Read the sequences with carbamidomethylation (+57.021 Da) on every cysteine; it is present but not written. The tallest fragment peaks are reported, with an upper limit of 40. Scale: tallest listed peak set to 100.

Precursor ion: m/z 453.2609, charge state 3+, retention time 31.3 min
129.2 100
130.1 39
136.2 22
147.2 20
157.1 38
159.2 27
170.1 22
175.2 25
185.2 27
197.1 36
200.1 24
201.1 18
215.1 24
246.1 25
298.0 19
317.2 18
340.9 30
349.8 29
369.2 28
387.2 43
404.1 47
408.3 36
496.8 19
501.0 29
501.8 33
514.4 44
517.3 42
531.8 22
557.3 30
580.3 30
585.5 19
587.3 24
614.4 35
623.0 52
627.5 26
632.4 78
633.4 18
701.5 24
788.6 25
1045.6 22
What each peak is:
  147.2 y1+ +K
  246.1 y2+ +V
  317.2 y3+ +A
  159.2 y3++
  404.1 y4+ +S
  517.3 y5+ +L
  632.4 y6+ +D
  788.6 y8+ +GV
  1045.6 y10+ +QE
  587.3 y11++ +K
  623.0 y12++ +A
  185.2 b2+ +IA
  627.5 b6+
  129.2 y1-H2O+
  157.1 a2+ or b3++
  633.4 y6+ M+1
Candidate: IAKQEGVDLSAVK
Certainty: near certain, 99%
Chemical formula: C59H104N16O20
Calculated mass: 1356.7613 Da
Precursor mass error: -0.3 ppm
Bonds covered: 11 of 12
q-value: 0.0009

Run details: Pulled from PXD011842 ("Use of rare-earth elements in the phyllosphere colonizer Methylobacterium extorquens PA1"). Sample origin: Methylorubrum extorquens PA1. Sample conditions: strain: PA1; material: bacterial cells; setting: in planta (Arabidopsis thaliana phyllosphere). The sample was digested using trypsin. Fragmentation was carried out by HCD, with Orbitrap Fusion as the instrument. Low-resolution MS/MS; allow 0.5 m/z on fragment masses.